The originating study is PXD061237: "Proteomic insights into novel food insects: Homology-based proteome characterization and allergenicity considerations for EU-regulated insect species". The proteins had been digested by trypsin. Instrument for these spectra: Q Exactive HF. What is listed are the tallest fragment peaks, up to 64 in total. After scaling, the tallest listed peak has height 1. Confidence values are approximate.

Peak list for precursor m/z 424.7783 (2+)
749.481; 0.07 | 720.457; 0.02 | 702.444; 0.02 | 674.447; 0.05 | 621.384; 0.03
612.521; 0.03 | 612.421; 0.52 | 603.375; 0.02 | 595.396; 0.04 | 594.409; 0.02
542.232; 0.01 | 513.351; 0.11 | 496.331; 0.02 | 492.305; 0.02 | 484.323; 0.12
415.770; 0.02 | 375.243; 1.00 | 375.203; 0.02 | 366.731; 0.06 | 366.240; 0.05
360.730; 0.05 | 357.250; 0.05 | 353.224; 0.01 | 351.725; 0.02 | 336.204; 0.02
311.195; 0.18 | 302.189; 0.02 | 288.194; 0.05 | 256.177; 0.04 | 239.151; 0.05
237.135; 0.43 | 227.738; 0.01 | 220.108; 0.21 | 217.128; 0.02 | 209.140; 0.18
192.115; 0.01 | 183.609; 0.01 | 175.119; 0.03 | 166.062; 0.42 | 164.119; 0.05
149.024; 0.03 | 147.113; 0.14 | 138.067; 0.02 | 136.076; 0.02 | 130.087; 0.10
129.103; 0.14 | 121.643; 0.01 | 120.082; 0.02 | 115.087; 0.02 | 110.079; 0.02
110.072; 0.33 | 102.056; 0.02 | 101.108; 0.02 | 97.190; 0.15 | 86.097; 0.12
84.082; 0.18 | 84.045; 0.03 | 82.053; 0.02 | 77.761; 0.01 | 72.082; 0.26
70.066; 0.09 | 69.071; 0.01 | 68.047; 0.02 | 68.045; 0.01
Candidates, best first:
* VHVRPLK: secure, 98%
PTMs: none
Molecular formula: C39H69N13O8
Calculated mass: 847.5392 Da
Mass error: +3.3 ppm
Intensity explained: 68%
Cleavages seen: 5 of 6
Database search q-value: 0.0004
Observed mass: 847.542 Da
Peptide ends: one end was not made by the enzyme
Annotated peaks:
70.07  imm. P
72.08  imm. V
84.08  imm. K-NH3
86.10  imm. L/I
101.11  imm. K
110.07  imm. H
129.10  y1-H2O
130.09  y1-NH3
147.11  y1
209.14  a2
237.14  b2
256.18  internal VR
336.20  b3
351.73  b6++
357.25  y3
366.73  y6-NH3++
375.24  y6++
415.77  parent-H2O++
492.31  b4
496.33  y4-NH3
513.35  y4
595.40  y5-NH3
612.42  y5
674.45  a6
702.44  b6
749.48  y6